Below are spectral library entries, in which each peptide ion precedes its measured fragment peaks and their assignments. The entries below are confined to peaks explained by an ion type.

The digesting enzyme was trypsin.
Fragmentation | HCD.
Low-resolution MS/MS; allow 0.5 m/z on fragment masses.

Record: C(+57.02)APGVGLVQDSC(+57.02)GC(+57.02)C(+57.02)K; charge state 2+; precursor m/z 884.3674
147.1 9 y1
204.1 56 a2
232.0 38 b2
289.1 10 y2-H2O
307.2 21 y2
311.1 25 b3-H2O
329.2 12 b3
386.1 11 b4
467.1 18 y3
485.2 7 b5
524.2 27 y4 or b6-H2O
627.4 6 a7
684.2 35 y5
768.8 43 y14^2
771.2 65 y6
868.3 7 y7-H2O
996.3 11 y8-H2O
997.3 45 b10 or y8-NH3
1014.3 51 y8
1015.4 21 y8 iso1
1113.4 93 y9
1114.4 22 y9 iso1
1226.5 18 y10
1266.5 7 y11-NH3
1283.5 100 y11
1284.5 41 y11 iso1
1382.6 11 y12
1383.5 11 y12 iso1
1439.6 17 y13
1536.6 42 y14
1537.6 19 y14 iso1
Confidence: 0.99

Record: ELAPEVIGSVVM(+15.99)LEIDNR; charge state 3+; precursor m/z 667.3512
175.1 13 y1
215.1 44 a2
243.1 23 b2
289.2 100 y2
296.1 16 b3-H2O
387.1 10 y3-NH3
404.1 21 y3
411.1 16 b4
517.2 27 y4
621.2 11 b12^2 or b6-H2O
639.3 15 b6
646.2 44 y5
647.2 15 y5 iso1
741.3 11 y6-H2O
759.4 59 y6
906.5 39 y7
1005.3 21 y8
1191.6 11 y10
Confidence: 0.99

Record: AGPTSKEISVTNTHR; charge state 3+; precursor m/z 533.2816
129.0 34 b2
175.1 30 y1
226.1 10 b3
312.1 12 y2
314.7 23 y5^2
413.2 25 y3
414.2 11 b5
527.3 47 y4
528.3 11 y4 iso1
610.3 8 y5-H2O
611.3 16 y5-NH3
628.3 100 y5
629.2 10 y5 iso1
671.3 23 b7
727.4 29 y6
814.4 58 y7
815.4 9 y7 iso1
871.4 19 b9
927.5 12 y8
1056.5 21 y9
Confidence: 0.99

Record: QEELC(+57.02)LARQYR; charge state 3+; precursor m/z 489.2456
136.1 14 Y immonium
157.1 10 y1-H2O
158.1 13 y1-NH3
175.1 52 y1
240.0 28 b2-H2O
241.1 49 b2-NH3
311.7 10 y4^2
321.1 9 y2-NH3
338.3 18 y2
347.2 34 y5^2
369.1 25 b3-H2O
404.2 25 y6^2
449.1 10 y3-NH3
466.2 39 y3
482.3 12 b4-H2O
540.3 100 y8^2
604.8 94 y9^2
660.3 17 b5
669.3 33 y10^2
789.4 39 y6-NH3
790.4 15 y6-NH3 iso1
949.5 40 y7-NH3
950.4 17 y7-NH3 iso1
Confidence: 0.99